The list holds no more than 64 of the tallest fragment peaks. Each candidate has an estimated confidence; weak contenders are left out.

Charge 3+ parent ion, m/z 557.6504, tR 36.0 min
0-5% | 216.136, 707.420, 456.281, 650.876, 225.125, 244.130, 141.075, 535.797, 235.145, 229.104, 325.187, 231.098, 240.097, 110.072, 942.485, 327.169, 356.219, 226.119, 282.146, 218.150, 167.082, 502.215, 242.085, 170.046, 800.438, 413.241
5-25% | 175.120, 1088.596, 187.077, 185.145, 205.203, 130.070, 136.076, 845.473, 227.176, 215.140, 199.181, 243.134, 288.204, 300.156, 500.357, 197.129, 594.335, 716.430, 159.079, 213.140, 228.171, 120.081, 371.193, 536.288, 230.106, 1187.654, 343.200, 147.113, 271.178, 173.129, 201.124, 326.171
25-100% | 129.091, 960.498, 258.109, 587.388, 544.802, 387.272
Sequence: AGELLVKDEESLVIR, probability 99%
PTMs: none
Chemical formula: C73H127N19O25
Precursor error: +2.6 ppm
Matched intensity: 59%
From protein: Ferritin-like-encapsulin shell fusion protein (enc, Q8U1L4)
Residues: 192-206
Taxon: Pyrococcus furiosus
Residues the ladder does not order: A1-E3
Identified fragments:
int. SL-CO 173.129
y1 175.120
int. LL-CO 199.181
int. SL 201.124
int. EL-CO 215.140
int. KD-CO 216.136
int. EL-H2O 225.125
int. LL 227.176
int. VK 228.171
b3-H2O 240.097
int. EL 243.134
int. KD 244.130
b3 258.109
y2-NH3 271.178
int. GEL-H2O 282.146
y2 288.204
int. GEL 300.156
a4 343.200
int. ELL 356.219
b4 371.193
y3 387.272
int. GELL 413.241
int. LVKD 456.281
y4 500.357
int. KDEE 502.215
y9-H2O(2+) 535.797
y9-NH3(2+) 536.288
y9(2+) 544.802
y5 587.388
y10(2+) 594.335
y11(2+) 650.876
y12(2+) 707.420
y6 716.430
y7 845.473
y8-H2O 942.485
y8 960.498
y9 1088.596
y10 1187.654

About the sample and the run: Organism(s): Pyrococcus furiosus. Recorded for this sample: material: His-tag affinity eluate from cell lysate; genotype: His-tagged rpoD (RNA polymerase subunit D); treatment: pulldown bait: His-tagged RNA polymerase; time: 12 hours growth; medium: half-strength SME with yeast extract, peptone, pyruvate; setting: 95 °C, anaerobic. Proteins were cut into peptides with trypsin. Acquisition was done on Q Exactive HF.